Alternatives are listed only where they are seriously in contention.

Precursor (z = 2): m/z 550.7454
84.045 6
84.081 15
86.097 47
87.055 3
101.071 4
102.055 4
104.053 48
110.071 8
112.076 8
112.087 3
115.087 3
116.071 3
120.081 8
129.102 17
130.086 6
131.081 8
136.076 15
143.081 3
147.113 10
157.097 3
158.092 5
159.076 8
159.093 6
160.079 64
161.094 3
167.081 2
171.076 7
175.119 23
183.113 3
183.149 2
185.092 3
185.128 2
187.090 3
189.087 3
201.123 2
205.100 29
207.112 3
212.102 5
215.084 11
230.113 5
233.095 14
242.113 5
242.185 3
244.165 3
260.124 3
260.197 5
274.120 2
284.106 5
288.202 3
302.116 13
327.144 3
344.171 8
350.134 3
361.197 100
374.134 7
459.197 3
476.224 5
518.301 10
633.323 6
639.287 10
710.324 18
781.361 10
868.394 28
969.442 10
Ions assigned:
| m/z | ion |
|---|---|
| 175.119 | y1 +R |
| 361.197 | y2 +W |
| 476.224 | y3 +D |
| 639.287 | y4 +Y |
| 710.324 | y5 +A |
| 781.361 | y6 +A |
| 868.394 | y7 +S |
| 969.442 | y8 +T |
| 233.095 | b2 +MT |
| 158.092 | y1-NH3 |
| 344.171 | y2-NH3 |
| 459.197 | y3-NH3 |
| 215.084 | b2-H2O |
| 302.116 | b3-H2O |
| 205.100 | a2 |
| 115.087 | internal AA-CO |
| 131.081 | internal SA-CO |
| 143.081 | internal AA |
| 159.076 | internal SA |
| 171.076 | internal TS-H2O |
| 189.087 | internal TS |
| 212.102 | internal SAA-H2O |
| 230.113 | internal SAA |
| 242.113 | internal TSA-H2O |
| 260.124 | internal TSA |
| 350.134 | internal AYD |
| 104.053 | immonium M |
| 112.087 | immonium R-NH3 |
| 136.076 | immonium Y |
| 159.093 | immonium W |
Interpretation: MTSAAYDWR
Posterior probability: 0.99
Formula: C48H69N13O15S
Calculated mass: 1099.4757 Da
Precursor mass error: +0.5 ppm
Source protein: Phospholipid:diacylglycerol acyltransferase (LRO1, P40345)
Location: 279-287
Taxon: Saccharomyces cerevisiae
Order not shown by the fragments: none

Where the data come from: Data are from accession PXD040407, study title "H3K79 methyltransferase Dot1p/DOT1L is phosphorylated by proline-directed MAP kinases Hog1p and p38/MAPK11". The analysed material came from Saccharomyces cerevisiae. Conditions of this sample: material: purified Dot1p protein (gel band). Peptides were generated by digestion with trypsin. The instrument used was Q Exactive HF.